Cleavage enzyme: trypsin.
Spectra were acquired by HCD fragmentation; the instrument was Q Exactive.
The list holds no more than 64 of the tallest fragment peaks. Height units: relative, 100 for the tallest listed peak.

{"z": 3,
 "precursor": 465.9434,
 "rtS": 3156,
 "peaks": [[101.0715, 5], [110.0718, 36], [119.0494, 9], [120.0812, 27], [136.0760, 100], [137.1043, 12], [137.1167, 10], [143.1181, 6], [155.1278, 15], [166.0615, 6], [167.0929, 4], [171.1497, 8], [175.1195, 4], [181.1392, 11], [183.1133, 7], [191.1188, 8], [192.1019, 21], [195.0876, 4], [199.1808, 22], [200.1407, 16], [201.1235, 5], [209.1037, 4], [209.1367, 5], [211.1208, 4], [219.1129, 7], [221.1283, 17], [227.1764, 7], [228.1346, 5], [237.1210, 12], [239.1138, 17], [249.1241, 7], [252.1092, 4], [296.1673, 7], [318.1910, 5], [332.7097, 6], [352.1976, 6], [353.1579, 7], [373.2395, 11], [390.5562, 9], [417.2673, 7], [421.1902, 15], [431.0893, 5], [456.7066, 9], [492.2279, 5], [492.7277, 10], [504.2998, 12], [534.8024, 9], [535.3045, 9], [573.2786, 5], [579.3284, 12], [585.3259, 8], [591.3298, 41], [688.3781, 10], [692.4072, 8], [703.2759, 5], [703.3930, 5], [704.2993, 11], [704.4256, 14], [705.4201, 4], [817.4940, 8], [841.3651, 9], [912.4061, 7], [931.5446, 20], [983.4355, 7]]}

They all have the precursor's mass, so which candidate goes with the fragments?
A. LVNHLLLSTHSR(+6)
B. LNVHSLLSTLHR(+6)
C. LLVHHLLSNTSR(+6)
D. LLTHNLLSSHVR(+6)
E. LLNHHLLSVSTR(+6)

D = LLTHNLLSSHVR(+6).

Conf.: near certain, 99%
Ions assigned: 110.0718 = immonium H, 181.1392 = y1, 199.1808 = a2, 209.1367 = y3^2, 227.1764 = b2, 296.1673 = y5^2, 352.1976 = internal-LTH, 353.1579 = internal-THN, 390.5562 = y10^3, 417.2673 = y3, 504.2998 = y4, 534.8024 = y9^2, 535.3045 = y9^2 isotope, 579.3284 = b5, 585.3259 = y10^2, 591.3298 = y5, 692.4072 = b6, 704.4256 = y6, 817.4940 = y7, 931.5446 = y8